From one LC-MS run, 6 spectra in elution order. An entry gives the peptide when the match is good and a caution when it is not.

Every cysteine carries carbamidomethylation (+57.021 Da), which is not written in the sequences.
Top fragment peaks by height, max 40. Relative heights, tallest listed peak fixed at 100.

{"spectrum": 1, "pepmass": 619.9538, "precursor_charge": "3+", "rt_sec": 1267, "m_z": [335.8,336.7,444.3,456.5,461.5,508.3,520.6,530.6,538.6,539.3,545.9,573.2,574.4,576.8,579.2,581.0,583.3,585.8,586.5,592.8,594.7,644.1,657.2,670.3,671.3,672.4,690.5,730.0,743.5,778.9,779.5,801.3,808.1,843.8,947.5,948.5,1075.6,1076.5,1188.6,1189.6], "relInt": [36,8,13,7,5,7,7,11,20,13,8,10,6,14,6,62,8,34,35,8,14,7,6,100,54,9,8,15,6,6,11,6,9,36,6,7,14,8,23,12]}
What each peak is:
y4: 444.3
y5 +E: 573.2
y6 +P: 670.3
y6^2: 335.8
y8^2 +KI: 456.5
y9^2 +Q: 520.6
y12^2 +GSE: 657.2
y14^2 +DE: 778.9
y15^2 +E: 843.8
b7: 690.5
b9 +EQ: 947.5
b10 +K: 1075.6
b10^2: 538.6
b11 +I: 1188.6
b11^2: 594.7
b14^2 +PEA: 743.5
b8-H2O: 801.3
b11-H2O^2: 585.8
y6 isotope: 671.3
b10 isotope: 1076.5
b11 isotope: 1189.6
Suggested sequence: ATEDEGSEQKIPEATN(-nh3)R
Confidence: fair

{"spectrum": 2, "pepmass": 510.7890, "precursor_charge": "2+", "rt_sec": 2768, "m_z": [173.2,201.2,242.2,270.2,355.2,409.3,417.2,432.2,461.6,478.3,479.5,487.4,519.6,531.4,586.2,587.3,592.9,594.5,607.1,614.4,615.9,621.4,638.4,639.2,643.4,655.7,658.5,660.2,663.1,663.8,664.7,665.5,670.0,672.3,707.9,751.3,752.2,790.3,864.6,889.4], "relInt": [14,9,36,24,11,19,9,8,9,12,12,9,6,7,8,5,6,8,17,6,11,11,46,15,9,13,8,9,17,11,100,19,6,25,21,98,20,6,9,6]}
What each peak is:
y3 +YVK: 409.3
y5 +ND: 638.4
y6 +I: 751.3
y7 +L: 864.6
b2 +K(fo)L: 270.2
y5-NH3: 621.4
b5-H2O: 594.5
a2: 242.2
a3: 355.2
y6 isotope: 752.2
Suggested sequence: K(fo)LINDYVK
Confidence: tentative
Also possible: (fo)-KLINDYVK, speculative
The peaks do not settle the modification site.

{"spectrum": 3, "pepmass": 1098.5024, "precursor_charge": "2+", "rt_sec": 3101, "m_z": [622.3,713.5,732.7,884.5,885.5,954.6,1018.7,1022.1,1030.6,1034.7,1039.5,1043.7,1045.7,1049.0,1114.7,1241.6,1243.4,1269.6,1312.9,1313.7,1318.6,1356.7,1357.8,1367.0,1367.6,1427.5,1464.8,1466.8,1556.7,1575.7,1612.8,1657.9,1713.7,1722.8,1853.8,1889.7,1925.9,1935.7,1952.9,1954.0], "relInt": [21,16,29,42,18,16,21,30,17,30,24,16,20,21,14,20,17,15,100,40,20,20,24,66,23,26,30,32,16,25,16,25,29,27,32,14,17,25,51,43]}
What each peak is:
y11: 1241.6
y12 +A: 1312.9
y14 +ED: 1556.7
y15 +T: 1657.9
y17^2 +SY: 954.6
y18^2 +C: 1034.7
b7: 884.5
b11: 1356.7
b16: 1853.8
b17 +V: 1952.9
b5-H2O: 622.3
b7 isotope: 885.5
b17 isotope: 1954.0
Suggested sequence: KCSYTEDAQCID(-h2o)GTIEVPK
Confidence: tentative
Also possible: KCSYTEDAQCIDGT(-h2o)IEVPK, speculative; KCSYTEDAQCIDGTIE(-h2o)VPK, speculative
The peaks do not settle the modification site.

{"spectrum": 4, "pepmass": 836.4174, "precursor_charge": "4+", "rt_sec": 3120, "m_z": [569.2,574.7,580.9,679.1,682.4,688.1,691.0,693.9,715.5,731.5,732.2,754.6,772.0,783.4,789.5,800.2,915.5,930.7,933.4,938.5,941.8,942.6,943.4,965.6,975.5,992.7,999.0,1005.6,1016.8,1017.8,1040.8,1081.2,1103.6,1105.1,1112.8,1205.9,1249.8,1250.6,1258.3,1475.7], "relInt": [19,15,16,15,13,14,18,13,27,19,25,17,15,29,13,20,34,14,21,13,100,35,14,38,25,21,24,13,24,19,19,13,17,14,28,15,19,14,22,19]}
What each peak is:
y6: 715.5
y8 +SL: 915.5
y9 +T: 1016.8
y10 +S: 1103.6
y13^2 +PTC: 731.5
b16^2: 941.8
b18^2 +PT: 1040.8
b22^2: 1258.3
y9 isotope: 1017.8
Suggested sequence: (fo)-KGHVLFRPTVSQQQSCPTCSTSLLNGHFK
Confidence: speculative

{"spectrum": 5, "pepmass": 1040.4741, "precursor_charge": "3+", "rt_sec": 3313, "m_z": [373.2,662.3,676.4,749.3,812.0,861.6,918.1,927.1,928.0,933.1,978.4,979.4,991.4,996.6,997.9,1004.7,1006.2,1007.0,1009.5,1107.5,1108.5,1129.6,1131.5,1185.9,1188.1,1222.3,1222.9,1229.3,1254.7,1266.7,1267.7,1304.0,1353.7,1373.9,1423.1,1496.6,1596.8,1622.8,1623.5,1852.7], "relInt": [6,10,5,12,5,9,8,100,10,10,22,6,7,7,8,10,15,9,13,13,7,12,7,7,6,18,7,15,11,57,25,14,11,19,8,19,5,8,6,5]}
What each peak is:
y3 +PTR: 373.2
y5 +CE: 662.3
y6 +S: 749.3
y8 +TQ: 978.4
y9 +E: 1107.5
y10 +F: 1254.7
y13 +GNA: 1496.6
y16 +PCV: 1852.7
y16^2: 927.1
y17^2 +Q: 991.4
y20^2 +YGG: 1129.6
y22^2 +GQ: 1222.3
y23^2 +Y: 1304.0
b6: 676.4
b8 +GQ: 861.6
b12: 1266.7
b15 +PCV: 1622.8
b15^2: 812.0
b18^2 +GNA: 933.1
b19^2 +F: 1006.2
b22^2 +ETQ: 1185.9
b23^2 +S: 1229.3
b25^2 +CE: 1373.9
y16-H2O^2: 918.1
a9: 996.6
b19-H2O^2 or b19-NH3^2: 997.9
y8 isotope: 979.4
y9 isotope: 1108.5
b12 isotope: 1267.7
Suggested sequence: RSVAVYGQYGGQPCVGNAFETQSCEPTR isolated at M+1
Confidence: fair
Also possible: RSVAVYGQYGGQ(deam)PCVGNAFETQSCEPTR, speculative; RSVAVYGQYGGQPCVGN(deam)AFETQSCEPTR, speculative

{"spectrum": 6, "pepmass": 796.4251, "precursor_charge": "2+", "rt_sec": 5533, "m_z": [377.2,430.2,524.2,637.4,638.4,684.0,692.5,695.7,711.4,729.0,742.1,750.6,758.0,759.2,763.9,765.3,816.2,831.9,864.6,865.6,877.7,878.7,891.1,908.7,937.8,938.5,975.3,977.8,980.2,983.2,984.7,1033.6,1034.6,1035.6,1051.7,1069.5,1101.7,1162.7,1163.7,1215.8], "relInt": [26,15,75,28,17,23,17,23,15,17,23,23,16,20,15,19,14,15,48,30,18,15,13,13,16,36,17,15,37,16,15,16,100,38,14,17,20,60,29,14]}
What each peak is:
y3 +SS(fo)R: 377.2
y4 +F: 524.2
y5 +L: 637.4
y6 +L: 750.6
y7 +N: 864.6
y8 +I: 977.8
y9 +G: 1034.6
y10 +Q: 1162.7
y12^2 +NI: 695.7
b4: 430.2
b11: 1215.8
b7-NH3: 711.4
b9-NH3: 938.5
b10-NH3: 1051.7
y7 isotope: 865.6
y9 isotope: 1035.6
y10 isotope: 1163.7
Suggested sequence: TTNIQGINLLFSS(fo)R
Confidence: tentative
Also possible: TTNIQGINLLFS(fo)SR, tentative
The peaks do not settle the modification site.

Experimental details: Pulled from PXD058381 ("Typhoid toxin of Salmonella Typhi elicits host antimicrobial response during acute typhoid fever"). The analysed material came from Homo sapiens. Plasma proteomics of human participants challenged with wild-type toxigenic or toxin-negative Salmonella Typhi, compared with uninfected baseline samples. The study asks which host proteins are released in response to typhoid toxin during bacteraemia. The enzyme used for digestion was trypsin. Instrument: LTQ Orbitrap Elite (fragmentation by CID). Expect fragment mass errors of up to 0.5 m/z.